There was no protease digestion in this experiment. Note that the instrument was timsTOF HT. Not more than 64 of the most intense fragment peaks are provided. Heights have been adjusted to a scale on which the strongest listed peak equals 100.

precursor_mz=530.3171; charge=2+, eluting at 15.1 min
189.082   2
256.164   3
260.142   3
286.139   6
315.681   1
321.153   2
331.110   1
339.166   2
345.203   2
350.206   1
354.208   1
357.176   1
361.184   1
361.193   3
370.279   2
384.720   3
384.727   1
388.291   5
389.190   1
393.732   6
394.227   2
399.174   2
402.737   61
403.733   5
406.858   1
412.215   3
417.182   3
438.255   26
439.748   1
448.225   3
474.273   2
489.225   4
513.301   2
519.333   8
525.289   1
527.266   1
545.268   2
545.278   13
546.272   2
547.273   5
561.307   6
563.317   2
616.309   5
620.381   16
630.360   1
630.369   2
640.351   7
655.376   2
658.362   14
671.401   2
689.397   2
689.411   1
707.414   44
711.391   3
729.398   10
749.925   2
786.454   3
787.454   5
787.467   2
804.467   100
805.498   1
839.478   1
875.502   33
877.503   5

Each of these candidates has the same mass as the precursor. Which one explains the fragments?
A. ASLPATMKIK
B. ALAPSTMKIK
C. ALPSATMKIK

Best fit: B
The matched b and y ions number 3 for A, 10 for B and 5 for C.

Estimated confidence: 0.99
Peak annotations: y7 (804.467); y7^2 (402.737); y6 (707.414); y8 (875.502); y8^2 (438.255); y5 (620.381); int. PSTMKI (658.362); int. PSTMK (545.278); y4 (519.333); int. PST (286.139); y7-H2O^2 (393.732); y3 (388.291); int. PSTM (417.182); int. MK (260.142); b3 (256.164); y7-H2O (786.454); int. TMK (361.193); int. STMK (448.225); y7-NH3^2 (394.227); int. TMKI (474.273); y3-H2O (370.279); y6-H2O (689.397); y6-H2O^2 (345.203); int. APST (357.176); y6^2 (354.208)